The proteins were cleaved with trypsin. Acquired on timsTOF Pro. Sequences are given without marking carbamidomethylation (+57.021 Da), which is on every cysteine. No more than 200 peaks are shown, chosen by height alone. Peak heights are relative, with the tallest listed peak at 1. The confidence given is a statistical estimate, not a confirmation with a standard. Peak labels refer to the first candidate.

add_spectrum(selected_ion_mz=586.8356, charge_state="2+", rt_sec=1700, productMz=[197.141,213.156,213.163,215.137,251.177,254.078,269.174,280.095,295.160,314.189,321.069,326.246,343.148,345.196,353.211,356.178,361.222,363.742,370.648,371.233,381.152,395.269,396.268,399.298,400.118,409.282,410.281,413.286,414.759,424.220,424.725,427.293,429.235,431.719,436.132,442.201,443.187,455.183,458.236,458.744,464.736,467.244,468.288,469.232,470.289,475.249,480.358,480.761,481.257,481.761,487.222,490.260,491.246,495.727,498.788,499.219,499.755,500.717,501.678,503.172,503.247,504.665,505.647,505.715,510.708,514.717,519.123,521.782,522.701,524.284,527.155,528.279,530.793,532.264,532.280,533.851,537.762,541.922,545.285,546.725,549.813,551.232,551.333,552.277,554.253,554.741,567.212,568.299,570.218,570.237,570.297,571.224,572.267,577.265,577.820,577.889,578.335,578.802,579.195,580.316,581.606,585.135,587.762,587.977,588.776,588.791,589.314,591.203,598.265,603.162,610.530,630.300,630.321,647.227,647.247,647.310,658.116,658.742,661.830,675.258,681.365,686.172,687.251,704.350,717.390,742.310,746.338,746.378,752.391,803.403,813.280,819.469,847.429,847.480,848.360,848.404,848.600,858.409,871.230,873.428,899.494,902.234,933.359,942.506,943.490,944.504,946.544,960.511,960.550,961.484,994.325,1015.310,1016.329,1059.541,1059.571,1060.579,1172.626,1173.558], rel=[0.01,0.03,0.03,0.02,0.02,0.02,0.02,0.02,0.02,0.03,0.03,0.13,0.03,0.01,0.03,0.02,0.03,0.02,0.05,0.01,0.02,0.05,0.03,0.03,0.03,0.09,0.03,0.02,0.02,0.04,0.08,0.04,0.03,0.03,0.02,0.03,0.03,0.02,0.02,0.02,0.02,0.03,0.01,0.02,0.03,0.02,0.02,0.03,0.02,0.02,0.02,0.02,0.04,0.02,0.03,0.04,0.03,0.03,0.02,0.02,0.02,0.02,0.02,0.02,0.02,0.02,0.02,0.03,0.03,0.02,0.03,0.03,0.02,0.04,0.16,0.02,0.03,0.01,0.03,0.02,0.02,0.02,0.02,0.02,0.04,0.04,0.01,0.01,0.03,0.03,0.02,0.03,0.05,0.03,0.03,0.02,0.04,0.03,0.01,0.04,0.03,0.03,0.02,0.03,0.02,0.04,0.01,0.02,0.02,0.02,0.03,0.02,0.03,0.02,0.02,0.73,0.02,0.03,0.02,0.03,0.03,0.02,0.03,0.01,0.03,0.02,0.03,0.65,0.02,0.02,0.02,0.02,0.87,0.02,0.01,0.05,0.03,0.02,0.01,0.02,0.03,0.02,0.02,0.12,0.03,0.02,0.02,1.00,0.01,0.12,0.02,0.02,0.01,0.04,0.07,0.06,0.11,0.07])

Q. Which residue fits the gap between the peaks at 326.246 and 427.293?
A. Measured gap 101.047 versus residue mass 101.048: a match to threonine (T).

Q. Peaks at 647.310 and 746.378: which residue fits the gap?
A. The gap comes to 99.068. The residue that fits is valine (V), residue mass 99.068.

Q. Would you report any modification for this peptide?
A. Modifications to report: none.

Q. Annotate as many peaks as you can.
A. 361.22 [y3 +SVR], 532.28 [y5 +GN], 647.31 [y6 +D], 746.38 [y7 +V], 847.43 [y8 +T], 424.22 [y8²⁺], 960.51 [y9 +L], 480.76 [y9²⁺], 1059.57 [y10 +V], 213.16 [b2 +IV], 326.25 [b3 +L], 427.29 [b4 +T], 899.49 [b9], 458.24 [y4-NH3], 942.51 [y9-H2O], 943.49 [y9-NH3], 521.78 [y10-NH3²⁺], 409.28 [b4-H2O], 399.30 [a4], 577.82 [parent-H2O²⁺], 578.34 [parent-NH3²⁺], 429.24 [internal LTVD], 410.28 [b4-H2O+i], 1060.58 [y10+i]

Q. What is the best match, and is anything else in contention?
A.
1. IVLTVDGNSVR (prob. 99%)

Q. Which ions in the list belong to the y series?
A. y3, y5, y6, y7, y8, y9 and y10.